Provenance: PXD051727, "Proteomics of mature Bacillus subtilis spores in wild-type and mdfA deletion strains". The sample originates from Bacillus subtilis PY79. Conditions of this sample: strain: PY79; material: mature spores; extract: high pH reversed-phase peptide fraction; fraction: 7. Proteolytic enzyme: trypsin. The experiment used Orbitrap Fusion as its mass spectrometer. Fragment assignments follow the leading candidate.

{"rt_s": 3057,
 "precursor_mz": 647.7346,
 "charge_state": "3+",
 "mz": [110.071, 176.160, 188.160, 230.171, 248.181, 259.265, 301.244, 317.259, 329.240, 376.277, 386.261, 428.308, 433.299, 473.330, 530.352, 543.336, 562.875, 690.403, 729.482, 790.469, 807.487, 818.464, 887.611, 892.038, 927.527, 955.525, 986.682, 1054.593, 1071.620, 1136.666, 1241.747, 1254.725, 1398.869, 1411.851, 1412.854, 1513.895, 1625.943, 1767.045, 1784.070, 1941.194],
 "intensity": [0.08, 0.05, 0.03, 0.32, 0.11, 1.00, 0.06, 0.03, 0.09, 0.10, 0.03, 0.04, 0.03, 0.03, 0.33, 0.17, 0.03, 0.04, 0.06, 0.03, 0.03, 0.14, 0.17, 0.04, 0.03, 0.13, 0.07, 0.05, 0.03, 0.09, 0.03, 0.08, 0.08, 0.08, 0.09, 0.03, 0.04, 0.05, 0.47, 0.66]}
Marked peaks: 376.277 y1+ +K[TMT6plex]; 433.299 y2+ +G; 530.352 y3+ +P; 887.611 y4+ +K[TMT6plex]; 986.682 y5+ +V; 1398.869 y8+ +FQH; 1513.895 y9+ +D; 329.240 b1+ +[TMT6plex]-V; 428.308 b2+ +V; 543.336 b3+ +D; 690.403 b4+ +F; 818.464 b5+ +Q; 955.525 b6+ +H; 1054.593 b7+ +V; 1411.851 b8+ +K[TMT6plex]; 301.244 a1+; 790.469 a5+; 927.527 a6+; 1941.194 prec+; 110.071 H immonium; 230.171 intact tag; 1412.854 b8+ M+1
Shortlist: {"[TMT6plex]-VVDFQHVK[TMT6plex]PGK[TMT6plex]": 0.99}
Chemical formula: C82[13C]12H152N19[15N]3O21 | Monoisotopic mass: 1940.1816 Da | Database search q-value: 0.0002 | Protein match: Elongation factor P (efp, P49778) | Residues: 22-32 | Observed mass: 1940.182 Da